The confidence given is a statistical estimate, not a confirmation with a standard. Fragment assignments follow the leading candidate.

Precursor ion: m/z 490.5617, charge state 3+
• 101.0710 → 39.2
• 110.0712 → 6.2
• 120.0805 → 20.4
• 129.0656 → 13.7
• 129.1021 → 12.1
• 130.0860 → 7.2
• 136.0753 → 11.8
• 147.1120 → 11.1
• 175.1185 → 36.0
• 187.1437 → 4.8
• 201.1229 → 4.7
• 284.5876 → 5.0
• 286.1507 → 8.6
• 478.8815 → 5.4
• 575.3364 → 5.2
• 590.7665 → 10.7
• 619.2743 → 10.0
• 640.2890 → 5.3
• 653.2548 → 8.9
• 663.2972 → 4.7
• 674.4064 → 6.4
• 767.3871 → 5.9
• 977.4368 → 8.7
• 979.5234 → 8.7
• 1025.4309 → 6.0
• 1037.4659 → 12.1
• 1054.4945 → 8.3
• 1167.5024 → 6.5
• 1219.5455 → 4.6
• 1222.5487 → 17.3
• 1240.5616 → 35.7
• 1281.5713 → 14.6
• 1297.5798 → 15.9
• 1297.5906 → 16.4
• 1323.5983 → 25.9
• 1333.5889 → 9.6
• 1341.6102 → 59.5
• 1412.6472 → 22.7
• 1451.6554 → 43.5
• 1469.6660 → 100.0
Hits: no confident match

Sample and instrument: Proteins were subjected to digestion with trypsin. The instrument was Q Exactive. The software merged each recognised isotope cluster into one peak at charge 1.